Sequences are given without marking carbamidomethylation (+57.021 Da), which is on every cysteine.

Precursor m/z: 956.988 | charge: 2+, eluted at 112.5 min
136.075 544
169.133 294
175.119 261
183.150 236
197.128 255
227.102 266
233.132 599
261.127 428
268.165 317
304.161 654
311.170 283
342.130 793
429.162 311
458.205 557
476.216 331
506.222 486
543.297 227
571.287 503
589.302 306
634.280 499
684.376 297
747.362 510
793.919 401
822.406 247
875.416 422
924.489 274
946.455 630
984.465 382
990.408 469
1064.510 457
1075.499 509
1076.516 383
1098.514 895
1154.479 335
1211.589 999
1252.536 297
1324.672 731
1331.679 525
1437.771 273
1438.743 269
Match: M[Oxidation]INTLILNYCQCLLK (probable, 90%)
Mods: oxidation on M1
Molecular formula: C83H141N21O24S3
Monoisotopic mass: 1911.9620 Da
Explained intensity: 42%
Backbone bonds with an ion: 6 of 14
Protein: Aryl-hydrocarbon-interacting protein-like 1 (Aipl1, Q924K1)
Residues: 228-242
Neutral mass: 1911.961 Da
Explained peaks: 984.47 [y7] | 1098.51 [y8] | 1211.59 [y9] | 1324.67 [y10] | 1437.77 [y11] | 261.13 [b2] | 476.22 [b4] | 589.30 [b5] | 197.13 [b2-CH4SO] | 311.17 [b3-CH4SO] | 458.21 [b4-H2O] | 571.29 [b5-H2O] | 684.38 [b6-H2O] | 233.13 [a2] | 136.08 [Y immonium]

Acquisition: The biological material was derived from Mus musculus. Frozen retinas ground in liquid nitrogen, lysed in SDC buffer, reduced with TCEP, alkylated with chloroacetamide, digested with Lys-C and trypsin, desalted on C18; label-free DDA LC-MS/MS on Q Exactive, MaxQuant/MaxLFQ quantification. Sample conditions: material: retina; genotype: wild type; health: healthy; time: postnatal day 38; setting: dark rearing to postnatal day 28, then cyclic light rearing for 9 days; sex: female. Digested with trypsin. Measured on Q Exactive (HCD).